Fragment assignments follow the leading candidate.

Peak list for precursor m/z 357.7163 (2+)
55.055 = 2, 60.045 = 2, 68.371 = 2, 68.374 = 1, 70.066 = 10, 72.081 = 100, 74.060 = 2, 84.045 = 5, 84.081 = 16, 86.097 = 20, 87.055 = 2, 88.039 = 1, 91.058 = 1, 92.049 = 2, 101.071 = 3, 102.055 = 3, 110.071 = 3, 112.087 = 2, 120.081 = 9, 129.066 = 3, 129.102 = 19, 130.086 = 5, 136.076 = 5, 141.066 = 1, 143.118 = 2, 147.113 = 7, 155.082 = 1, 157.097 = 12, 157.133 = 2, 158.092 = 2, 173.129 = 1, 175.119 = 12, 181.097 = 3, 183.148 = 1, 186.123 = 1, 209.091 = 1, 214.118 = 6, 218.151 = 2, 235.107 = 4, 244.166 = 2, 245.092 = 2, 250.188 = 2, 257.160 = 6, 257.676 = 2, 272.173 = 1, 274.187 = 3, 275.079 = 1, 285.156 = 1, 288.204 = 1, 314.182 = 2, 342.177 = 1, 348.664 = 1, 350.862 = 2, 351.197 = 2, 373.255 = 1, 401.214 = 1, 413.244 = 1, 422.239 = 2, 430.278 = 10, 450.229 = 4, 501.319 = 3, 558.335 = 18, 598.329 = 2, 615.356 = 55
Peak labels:
immonium V 72.081
y(7) 615.356
a(2) 129.102
y(6) 558.335
b(2) 157.097
y(1) 175.119
y(4) 430.278
b(3) 214.118
y(2)-NH3 257.160
internal GA-CO 101.071
y(5) 501.319
internal GA 129.066
y(2) 274.187
a(5) 314.182
y(1)-NH3 158.092
y(7)-NH3 598.329
immonium R-NH3 112.087
b(4) 285.156
y(3) 373.255
b(5) 342.177
a(3) 186.123
Proposed peptide: VGGAGVVR - 99%
Precursor mass error: -0.5 ppm
Bonds covered: 7 of 7
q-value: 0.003
Precursor neutral mass: 713.418 Da
Residues whose order the peaks leave open: none

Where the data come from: The sample: organism: bacterioplankton community (unclassified bacteria); material: seawater, 0.2-3 µm filter fraction (free-living bacteria); setting: coastal North Sea, 1 m depth, spring phytoplankton bloom; time: sampling day 7; time of day: 9 pm (late); fraction: gel slice 19. The enzyme used for digestion was trypsin. Instrument: Q Exactive, HCD.